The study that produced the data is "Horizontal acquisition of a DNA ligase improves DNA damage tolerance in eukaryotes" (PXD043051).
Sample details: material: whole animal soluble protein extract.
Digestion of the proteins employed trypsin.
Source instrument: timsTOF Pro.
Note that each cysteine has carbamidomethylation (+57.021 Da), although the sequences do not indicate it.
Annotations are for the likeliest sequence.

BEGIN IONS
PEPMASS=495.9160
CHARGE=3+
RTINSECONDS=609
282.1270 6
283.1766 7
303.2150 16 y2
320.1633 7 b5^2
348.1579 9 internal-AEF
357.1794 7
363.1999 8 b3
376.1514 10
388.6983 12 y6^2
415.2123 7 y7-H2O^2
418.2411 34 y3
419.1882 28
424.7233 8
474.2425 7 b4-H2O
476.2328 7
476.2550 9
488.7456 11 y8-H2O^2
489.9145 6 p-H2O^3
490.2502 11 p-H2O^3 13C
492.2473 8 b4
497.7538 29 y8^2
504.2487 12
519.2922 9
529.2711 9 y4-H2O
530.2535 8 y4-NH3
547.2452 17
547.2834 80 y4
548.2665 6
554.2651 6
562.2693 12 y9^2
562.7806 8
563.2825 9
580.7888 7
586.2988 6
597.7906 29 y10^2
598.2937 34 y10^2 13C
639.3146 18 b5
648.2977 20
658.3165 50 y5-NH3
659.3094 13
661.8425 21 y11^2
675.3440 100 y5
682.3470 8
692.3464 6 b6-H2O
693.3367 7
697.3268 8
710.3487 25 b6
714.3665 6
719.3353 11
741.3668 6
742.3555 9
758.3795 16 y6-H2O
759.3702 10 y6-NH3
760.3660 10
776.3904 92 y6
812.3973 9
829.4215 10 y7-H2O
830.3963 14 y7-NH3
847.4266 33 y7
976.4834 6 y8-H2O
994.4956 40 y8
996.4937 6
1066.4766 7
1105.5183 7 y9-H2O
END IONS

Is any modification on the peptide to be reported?
No reportable modification.

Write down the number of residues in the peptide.
The peptide is 12 residues long.

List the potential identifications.
1) YKAEFATQEDRK (99%)

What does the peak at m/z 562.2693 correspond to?
Identity of m/z 562.2693: y9^2 - the last 9 residues (EFATQEDRK), charge 2+.